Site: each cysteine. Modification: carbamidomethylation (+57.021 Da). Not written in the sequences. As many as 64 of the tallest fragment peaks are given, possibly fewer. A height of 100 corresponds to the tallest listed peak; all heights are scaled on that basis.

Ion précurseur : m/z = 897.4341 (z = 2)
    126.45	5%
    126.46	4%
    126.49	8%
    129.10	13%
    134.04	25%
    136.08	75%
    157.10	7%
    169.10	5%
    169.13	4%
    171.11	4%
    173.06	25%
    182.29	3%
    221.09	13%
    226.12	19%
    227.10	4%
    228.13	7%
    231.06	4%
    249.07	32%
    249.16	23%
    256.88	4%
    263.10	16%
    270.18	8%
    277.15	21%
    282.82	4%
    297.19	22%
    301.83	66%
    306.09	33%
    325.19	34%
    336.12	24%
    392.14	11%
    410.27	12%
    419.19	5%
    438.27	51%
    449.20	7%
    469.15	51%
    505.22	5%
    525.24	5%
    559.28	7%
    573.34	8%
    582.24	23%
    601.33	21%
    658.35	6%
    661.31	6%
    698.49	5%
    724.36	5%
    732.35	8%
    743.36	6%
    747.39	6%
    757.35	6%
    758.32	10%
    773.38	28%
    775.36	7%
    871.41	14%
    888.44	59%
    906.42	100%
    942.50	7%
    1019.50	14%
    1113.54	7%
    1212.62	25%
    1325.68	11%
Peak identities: 129.10 a2, 134.04 y1, 136.08 immonium Y, 157.10 b2, 169.10 internal-PA, 173.06 internal-GD, 221.09 internal-YG, 226.12 internal-PAG, 228.13 internal-LN, 231.06 y2-H2O, 249.07 y2, 249.16 internal-LY-CO, 263.10 internal-FD, 270.18 internal-GVL, 277.15 internal-LY, 306.09 y3, 325.19 internal-NLP, 336.12 internal-YGD, 392.14 internal-FDE, 419.19 b4, 438.27 internal-LNLP, 449.20 internal-LYGD, 469.15 y4, 582.24 y5, 601.33 internal-PAGVLY, 661.31 b6, 757.35 b7-H2O, 758.32 b7-NH3, 775.36 b7, 871.41 b8-NH3, 888.44 b8, 906.42 y9, 1019.50 y10, 1113.54 b11, 1212.62 b12
Candidates, best first:
#1 GVFDELNLPAGVLYGDD (confidence 99%)
Explained intensity: 76%; Cleavages seen: 11 of 16; Protein match: Fructose-bisphosphate aldolase (SMACR_08213, A0A8S8ZDL3); Position in protein: 2-18; Species: Sordaria macrospora; Termini: one end was not made by the enzyme; Order taken from the database: G1-V2, F3-D4, E5-L6, P9-G11

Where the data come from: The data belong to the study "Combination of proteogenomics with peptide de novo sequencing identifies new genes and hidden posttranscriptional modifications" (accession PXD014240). The sample originates from Sordaria macrospora. Sample conditions: strain: R19027 (wild type); genotype: wild type; genome: PRJNA391581; material: mycelium; time: 7 days; medium: BMM liquid medium; method: trypsin digestion, pH 8. The sample was digested using trypsin.